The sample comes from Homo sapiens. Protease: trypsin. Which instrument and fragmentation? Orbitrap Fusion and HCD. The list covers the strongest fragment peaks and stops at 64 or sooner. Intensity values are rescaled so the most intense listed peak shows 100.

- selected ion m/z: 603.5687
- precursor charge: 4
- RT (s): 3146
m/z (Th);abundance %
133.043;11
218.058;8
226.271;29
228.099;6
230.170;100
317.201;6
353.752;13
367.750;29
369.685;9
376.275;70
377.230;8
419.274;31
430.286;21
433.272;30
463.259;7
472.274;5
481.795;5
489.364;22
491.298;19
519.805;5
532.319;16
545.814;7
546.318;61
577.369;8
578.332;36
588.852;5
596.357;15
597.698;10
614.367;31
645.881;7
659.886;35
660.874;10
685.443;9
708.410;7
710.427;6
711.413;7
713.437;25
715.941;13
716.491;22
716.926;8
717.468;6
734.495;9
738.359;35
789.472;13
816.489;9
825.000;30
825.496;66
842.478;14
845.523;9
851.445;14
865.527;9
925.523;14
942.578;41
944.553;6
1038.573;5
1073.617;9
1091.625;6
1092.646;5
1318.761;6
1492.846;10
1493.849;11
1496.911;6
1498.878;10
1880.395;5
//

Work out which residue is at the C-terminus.
Lysine [K].

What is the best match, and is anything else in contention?
1. [TMT6plex]-SLPSVETLGC[Carbamidomethyl]TSVIC[Carbamidomethyl]SDK[TMT6plex]	firm, 99%

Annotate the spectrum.
intact tag at 230.170, y1 at 376.275, y3 at 578.332, y4 at 738.359, b4 at 614.367, b5 at 713.437, b2 at 430.286, y2 at 491.298, b4-H2O at 596.357, y5 at 851.445, b6 at 842.478, b7-H2O at 925.523, imm C(cam) at 133.043, a5 at 685.443, y4++ at 369.685, b1 at 317.201

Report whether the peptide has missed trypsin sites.
There are none.